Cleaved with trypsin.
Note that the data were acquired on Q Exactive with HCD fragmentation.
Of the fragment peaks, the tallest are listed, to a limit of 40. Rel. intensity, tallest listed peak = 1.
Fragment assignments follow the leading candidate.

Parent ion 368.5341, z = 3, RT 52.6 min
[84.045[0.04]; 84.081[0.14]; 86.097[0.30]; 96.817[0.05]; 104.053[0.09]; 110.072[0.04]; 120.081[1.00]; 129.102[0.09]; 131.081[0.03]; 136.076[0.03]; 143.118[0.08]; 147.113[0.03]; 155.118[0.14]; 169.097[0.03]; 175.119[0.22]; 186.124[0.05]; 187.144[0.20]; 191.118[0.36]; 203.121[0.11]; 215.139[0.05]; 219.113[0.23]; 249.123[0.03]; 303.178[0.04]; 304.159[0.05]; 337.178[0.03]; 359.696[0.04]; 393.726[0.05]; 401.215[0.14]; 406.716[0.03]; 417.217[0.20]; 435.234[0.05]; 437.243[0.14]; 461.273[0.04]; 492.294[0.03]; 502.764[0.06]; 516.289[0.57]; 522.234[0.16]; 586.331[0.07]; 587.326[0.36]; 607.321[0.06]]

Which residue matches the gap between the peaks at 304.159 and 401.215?
They sit 97.056 apart, and that matches proline (P) (residue mass 97.053).

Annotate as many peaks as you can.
{"y1 +R": 175.119, "y2 +E": 304.159, "y3 +P": 401.215, "y4 +K[+57.0215]": 586.331, "y6^2 +SL": 393.726, "y7^2 +S": 437.243, "y8^2 +M": 502.764, "a2": 203.121, "immonium E-18": 84.045, "immonium L/I": 86.097, "immonium M": 104.053}

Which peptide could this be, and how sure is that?
#1 VMSSLK[+57.0215]PER (probable, 90%)

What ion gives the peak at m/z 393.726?
For m/z 393.726, the assignment is y6^2: the last 6 residues (SLKPER), charge 2+.